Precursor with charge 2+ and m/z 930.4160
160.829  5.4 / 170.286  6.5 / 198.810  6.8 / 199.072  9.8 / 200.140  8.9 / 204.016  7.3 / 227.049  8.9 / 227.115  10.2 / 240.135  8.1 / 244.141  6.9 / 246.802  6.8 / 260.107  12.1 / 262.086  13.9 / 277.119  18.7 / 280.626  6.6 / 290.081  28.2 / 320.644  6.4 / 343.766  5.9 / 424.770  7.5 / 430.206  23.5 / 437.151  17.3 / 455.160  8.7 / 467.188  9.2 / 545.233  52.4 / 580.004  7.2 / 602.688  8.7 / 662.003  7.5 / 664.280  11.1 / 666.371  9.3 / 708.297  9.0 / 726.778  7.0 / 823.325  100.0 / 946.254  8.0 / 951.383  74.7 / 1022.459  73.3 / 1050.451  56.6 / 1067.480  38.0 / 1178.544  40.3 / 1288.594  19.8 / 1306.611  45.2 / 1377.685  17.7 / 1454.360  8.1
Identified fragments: 455.160 is y3; 244.141 is b2; 430.206 is b4; 545.233 is b5; 708.297 is b6; 823.325 is b7; 951.383 is b8; 1050.451 is b9; 1178.544 is b10; 1306.611 is b11; 277.119 is y2-H2O; 437.151 is y3-H2O; 664.280 is y5-H2O; 227.115 is b2-NH3; 467.188 is b8-H2O(2+); 1288.594 is b11-H2O; 1022.459 is a9; 260.107 is int(VC(cam)); 262.086 is int(C(cam)E-CO); 290.081 is int(C(cam)E)
ID: SRADDYDQVKQVC(cam)EF
Chance of being right: 99%
Mods: carbamidomethylation on C13 | Calculated mass: 1858.8156 Da | Mass error: +1.0 ppm | Cleavages seen: 10 of 14 | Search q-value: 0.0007 | Protein's organism: Caenorhabditis elegans | Measured neutral mass: 1858.817 Da | Stretches of unproven order: S1-R2, A3-D4, C13-F15

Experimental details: The sample analysed here came from Caenorhabditis elegans. Sample details: strain: syp-4::ha(ie29); gfp::cosa-1(meIs8); genotype: HA-tagged SYP-4, GFP-tagged COSA-1; material: meiotic nuclei from germline; time: young adult (48 hours after L1); medium: peptone-enriched nematode growth medium with E. coli OP50; treatment: bait: anti-HA antibody (SYP-4::HA); extract: anti-HA immunoprecipitation, in-gel digestion. Cleavage enzyme: chymotrypsin.